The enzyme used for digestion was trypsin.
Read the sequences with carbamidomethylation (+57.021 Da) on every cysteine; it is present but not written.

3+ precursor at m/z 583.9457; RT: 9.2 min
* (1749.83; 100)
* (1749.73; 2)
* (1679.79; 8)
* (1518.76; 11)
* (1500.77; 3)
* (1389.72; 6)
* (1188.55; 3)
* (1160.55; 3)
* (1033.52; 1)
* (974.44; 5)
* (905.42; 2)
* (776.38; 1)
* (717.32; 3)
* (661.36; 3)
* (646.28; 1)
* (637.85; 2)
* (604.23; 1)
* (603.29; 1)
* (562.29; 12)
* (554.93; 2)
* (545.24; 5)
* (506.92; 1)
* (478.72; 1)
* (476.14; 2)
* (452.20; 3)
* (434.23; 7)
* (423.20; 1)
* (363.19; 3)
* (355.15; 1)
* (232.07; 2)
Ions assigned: 363.19: y3; 434.23: y4; 562.29: y5; 661.36: y6; 776.38: y7; 905.42: y8; 1033.52: y9; 637.85: y11++; 1389.72: y12; 1518.76: y13; 506.92: y13+++; 476.14: b4; 604.23: b5; 717.32: b6; 423.20: b7++; 974.44: b8; 545.24: b9++; 1188.55: b10; 478.72: b8-H2O++; 1160.55: a10; 1749.83: parent
Suggested sequence: ACEDKIKEDVQATSR [secure]
Mods: only the fixed ones
Matched intensity: 89%
Cleavages seen: 11 of 14
Observed mass: 1748.815 Da
Residues the ladder does not order: A1-C2, T13-R15